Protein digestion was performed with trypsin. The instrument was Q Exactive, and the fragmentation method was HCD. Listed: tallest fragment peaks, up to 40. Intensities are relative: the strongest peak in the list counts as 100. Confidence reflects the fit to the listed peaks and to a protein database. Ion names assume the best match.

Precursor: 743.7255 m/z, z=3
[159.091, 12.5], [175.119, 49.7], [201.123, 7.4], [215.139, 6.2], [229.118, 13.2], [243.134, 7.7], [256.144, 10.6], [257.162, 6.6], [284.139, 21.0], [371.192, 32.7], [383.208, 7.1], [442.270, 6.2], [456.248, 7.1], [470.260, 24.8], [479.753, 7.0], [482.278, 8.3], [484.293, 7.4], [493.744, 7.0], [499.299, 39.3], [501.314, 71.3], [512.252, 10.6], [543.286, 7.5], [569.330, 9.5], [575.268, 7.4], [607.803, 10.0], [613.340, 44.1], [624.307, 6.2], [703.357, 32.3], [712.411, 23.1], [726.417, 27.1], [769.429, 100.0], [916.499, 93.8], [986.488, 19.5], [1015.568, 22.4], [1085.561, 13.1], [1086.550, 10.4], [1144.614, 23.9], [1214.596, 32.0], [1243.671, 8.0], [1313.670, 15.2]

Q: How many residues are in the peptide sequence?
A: 18 residues.

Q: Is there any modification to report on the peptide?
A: No, none to report.

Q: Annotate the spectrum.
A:
y1 175.119
y4 499.299
y5 613.340
y6 712.411
y7 769.429
y8 916.499
y9 1015.568
y10 1144.614
y11 1243.671
b5 703.357
b7 986.488
b7++ 493.744
b8 1085.561
b8++ 543.286
b9 1214.596
b9++ 607.803
b10 1313.670
int VE-CO 201.123
int VE 229.118
int PW-CO 256.144
int PW 284.139
int PWV 383.208
int PWVE 512.252
immonium W 159.091

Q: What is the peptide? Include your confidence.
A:
1. KPYWQPWVEVFGVNPNLR (confidence 0.99)

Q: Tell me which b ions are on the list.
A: b5, b7, b8, b9 and b10.

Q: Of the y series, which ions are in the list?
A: y1, y4, y5, y6, y7, y8, y9, y10 and y11.

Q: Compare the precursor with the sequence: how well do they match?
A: The calculated m/z equals 743.7250; accordingly, the error equals +0.7 ppm.